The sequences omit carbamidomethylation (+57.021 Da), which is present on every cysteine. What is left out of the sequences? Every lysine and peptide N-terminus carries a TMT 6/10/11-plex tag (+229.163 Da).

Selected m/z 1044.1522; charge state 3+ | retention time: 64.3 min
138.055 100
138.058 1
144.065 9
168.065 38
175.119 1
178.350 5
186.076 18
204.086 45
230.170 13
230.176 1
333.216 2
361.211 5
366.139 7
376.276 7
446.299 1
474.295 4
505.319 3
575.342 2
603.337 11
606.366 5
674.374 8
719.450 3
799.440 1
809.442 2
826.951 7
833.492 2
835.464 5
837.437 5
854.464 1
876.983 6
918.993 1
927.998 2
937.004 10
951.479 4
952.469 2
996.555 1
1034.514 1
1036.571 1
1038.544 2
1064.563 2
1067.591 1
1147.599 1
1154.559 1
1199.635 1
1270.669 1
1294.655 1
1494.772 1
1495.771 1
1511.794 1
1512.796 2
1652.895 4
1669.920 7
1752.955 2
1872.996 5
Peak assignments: 138.055 (oxonium HexNAc fragment) | 204.086 (oxonium HexNAc) | 168.065 (oxonium HexNAc-2H2O) | 186.076 (oxonium HexNAc-H2O) | 230.170 (whole tag) | 603.337 (b3) | 937.004 (Y1^2) | 144.065 (oxonium HexNAc fragment) | 674.374 (b4) | 366.139 (oxonium HexHexNAc) | 1669.920 (Y0) | 376.276 (y1) | 835.464 (Y0^2) | 361.211 (b1) | 606.366 (y3) | 1872.996 (Y1) | 837.437 (b5) | 474.295 (b2) | 951.479 (b6) | 505.319 (y2) | 719.450 (y4) | 1064.563 (b7) | 1038.544 (Y2^2) | 575.342 (a3) | 833.492 (y5) | 333.216 (a1) | 809.442 (a5) | 1036.571 (a7) | 996.555 (y6) | 1294.655 (b9) | 1067.591 (y7) | 446.299 (a2) | 1147.599 (b8-H2O)
Candidate peptides: {"MLEAYN[Glycan:HexNAc4Hex4]LTEK": "high"}
Chemical formula: C125[13C]8H218N18[15N]2O62S
Calculated monoisotopic mass: 3129.4450 Da
Error: -3.3 ppm
Share of listed intensity explained: 88%
Precursor neutral mass: 3129.435 Da
Residues the ladder does not order: none

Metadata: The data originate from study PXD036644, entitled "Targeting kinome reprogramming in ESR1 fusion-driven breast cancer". Species listed for the study: Homo sapiens and Mus musculus. The sample: material: patient-derived xenograft tumor; clinical group: ER-positive breast cancer; fraction: 04. Proteolysis: trypsin. Spectra were acquired by HCD fragmentation; the instrument was LTQ Orbitrap.